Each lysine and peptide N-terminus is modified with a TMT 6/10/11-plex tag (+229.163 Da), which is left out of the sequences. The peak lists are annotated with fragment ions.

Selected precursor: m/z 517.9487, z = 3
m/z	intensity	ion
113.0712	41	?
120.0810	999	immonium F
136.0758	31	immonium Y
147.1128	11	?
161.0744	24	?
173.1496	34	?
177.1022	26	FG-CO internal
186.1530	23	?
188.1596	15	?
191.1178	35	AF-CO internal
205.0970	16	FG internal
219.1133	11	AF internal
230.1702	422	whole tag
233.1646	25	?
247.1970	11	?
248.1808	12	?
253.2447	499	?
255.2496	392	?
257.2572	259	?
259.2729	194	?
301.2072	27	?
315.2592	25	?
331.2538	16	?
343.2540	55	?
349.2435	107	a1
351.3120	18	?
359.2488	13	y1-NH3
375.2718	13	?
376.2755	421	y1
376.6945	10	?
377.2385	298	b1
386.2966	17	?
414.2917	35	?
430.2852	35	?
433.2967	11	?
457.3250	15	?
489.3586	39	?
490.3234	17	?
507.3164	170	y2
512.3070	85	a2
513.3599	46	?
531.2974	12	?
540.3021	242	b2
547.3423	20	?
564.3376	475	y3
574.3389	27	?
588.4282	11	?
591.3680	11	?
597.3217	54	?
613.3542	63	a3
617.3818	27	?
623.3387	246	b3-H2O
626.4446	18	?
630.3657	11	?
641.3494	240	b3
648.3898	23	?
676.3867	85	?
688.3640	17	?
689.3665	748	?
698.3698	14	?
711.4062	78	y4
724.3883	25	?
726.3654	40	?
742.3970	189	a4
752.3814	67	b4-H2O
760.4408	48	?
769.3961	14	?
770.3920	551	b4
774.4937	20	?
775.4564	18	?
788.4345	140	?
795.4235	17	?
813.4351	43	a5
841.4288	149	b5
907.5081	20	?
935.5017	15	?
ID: FYTEAFGMK [0.99]
Calculated mass: 1550.8209 Da

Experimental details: The biological material was derived from Lathyrus oleraceus subsp. oleraceus. Sample conditions: material: seed protein isolate. Proteins were digested with trypsin. The peptides were measured on Q Exactive.